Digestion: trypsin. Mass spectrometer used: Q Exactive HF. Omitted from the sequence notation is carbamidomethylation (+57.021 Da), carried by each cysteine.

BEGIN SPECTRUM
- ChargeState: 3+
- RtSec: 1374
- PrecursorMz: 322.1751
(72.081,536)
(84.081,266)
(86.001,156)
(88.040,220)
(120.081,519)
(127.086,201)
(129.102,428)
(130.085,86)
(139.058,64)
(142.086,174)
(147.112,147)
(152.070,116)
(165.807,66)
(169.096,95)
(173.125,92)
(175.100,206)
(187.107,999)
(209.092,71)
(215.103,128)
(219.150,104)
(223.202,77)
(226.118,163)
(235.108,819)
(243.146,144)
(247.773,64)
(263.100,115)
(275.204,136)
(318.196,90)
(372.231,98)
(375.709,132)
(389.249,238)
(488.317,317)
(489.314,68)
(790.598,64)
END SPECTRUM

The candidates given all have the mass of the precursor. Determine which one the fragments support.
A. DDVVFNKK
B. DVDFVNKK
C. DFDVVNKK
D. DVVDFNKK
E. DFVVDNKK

Answer: B
The counts of b and y ions that match are 4 for A, 7 for B, 5 for C, 5 for D and 4 for E.

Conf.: 99%
Assignments: 147.11 [y1] | 275.20 [y2] | 389.25 [y3] | 488.32 [y4] | 318.20 [y5++] | 375.71 [y6++] | 215.10 [b2] | 129.10 [y1-H2O] | 130.09 [y1-NH3] | 88.04 [a1] | 187.11 [a2] | 235.11 [int DF-CO] | 243.15 [int NK] | 263.10 [int DF] | 72.08 [imm(V)] | 84.08 [imm(K-NH3)] | 120.08 [imm(F)]